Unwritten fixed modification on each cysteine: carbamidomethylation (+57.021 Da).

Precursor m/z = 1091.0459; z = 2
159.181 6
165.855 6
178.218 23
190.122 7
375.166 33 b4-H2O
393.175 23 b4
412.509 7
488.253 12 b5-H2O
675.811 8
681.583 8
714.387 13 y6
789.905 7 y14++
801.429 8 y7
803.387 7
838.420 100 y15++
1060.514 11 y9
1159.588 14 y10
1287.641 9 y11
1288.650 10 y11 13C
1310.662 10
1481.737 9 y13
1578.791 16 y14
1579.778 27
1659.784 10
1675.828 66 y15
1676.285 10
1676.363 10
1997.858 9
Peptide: AGYTIPPGHQVCVSPTVNQR
ID confidence: probable, 90%
Modifications: only the fixed ones; Formula: C94H149N29O29S; Mass error: -1.1 ppm; Intensity explained: 69%; Backbone bonds with an ion: 9 of 19; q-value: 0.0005; Measured neutral mass: 2180.077 Da; Cleavage: one end was not made by the enzyme

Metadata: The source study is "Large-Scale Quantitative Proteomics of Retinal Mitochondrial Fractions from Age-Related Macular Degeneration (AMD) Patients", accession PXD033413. The sample is from Homo sapiens. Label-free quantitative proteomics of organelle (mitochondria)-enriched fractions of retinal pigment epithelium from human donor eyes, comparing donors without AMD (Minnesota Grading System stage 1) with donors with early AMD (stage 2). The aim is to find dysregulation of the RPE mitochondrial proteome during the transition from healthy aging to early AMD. Conditions of this sample: material: retinal pigment epithelium, organelle-enriched fraction; clinical group: early AMD (Minnesota Grading System stage 2). Digested with trypsin. The mass spectrometer used for acquisition was Orbitrap Fusion Lumos.